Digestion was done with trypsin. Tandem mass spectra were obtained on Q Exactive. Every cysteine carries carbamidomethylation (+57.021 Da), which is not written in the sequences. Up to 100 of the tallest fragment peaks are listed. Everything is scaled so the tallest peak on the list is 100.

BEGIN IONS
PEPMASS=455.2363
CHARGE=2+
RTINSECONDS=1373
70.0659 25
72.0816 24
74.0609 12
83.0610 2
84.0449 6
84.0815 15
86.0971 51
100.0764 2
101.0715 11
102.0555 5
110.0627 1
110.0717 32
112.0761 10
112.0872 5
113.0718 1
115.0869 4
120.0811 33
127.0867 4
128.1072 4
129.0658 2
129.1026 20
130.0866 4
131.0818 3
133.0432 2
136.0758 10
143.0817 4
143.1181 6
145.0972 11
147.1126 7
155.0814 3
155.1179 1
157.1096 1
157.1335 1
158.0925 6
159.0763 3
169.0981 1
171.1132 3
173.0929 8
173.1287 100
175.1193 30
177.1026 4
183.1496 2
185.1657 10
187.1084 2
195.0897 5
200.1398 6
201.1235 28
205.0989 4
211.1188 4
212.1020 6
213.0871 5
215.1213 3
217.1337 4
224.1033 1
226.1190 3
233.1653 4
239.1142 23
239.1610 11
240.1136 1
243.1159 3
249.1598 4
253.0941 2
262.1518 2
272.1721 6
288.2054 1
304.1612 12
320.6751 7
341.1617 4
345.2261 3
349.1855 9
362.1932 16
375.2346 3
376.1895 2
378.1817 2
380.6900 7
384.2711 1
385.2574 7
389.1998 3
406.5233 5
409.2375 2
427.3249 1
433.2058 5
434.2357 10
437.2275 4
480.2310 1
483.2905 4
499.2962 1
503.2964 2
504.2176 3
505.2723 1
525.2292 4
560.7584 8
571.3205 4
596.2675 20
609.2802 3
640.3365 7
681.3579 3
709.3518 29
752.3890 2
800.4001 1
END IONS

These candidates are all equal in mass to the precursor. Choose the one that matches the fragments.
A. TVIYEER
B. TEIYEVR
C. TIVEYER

A, peptide TVIYEER. Count the b and y ions that match: 6 for A, 1 for B and 3 for C.

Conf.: 0.99
Labelled peaks: 72.0816 (imm V) | 74.0609 (a1) | 84.0449 (imm E-H2O) | 86.0971 (imm L/I) | 102.0555 (imm E) | 112.0872 (imm R-NH3) | 136.0758 (imm Y) | 157.1096 (y1-H2O) | 158.0925 (y1-NH3) | 173.1287 (a2) | 175.1193 (y1) | 201.1235 (b2) | 304.1612 (y2) | 433.2058 (y3) | 596.2675 (y4) | 709.3518 (y5)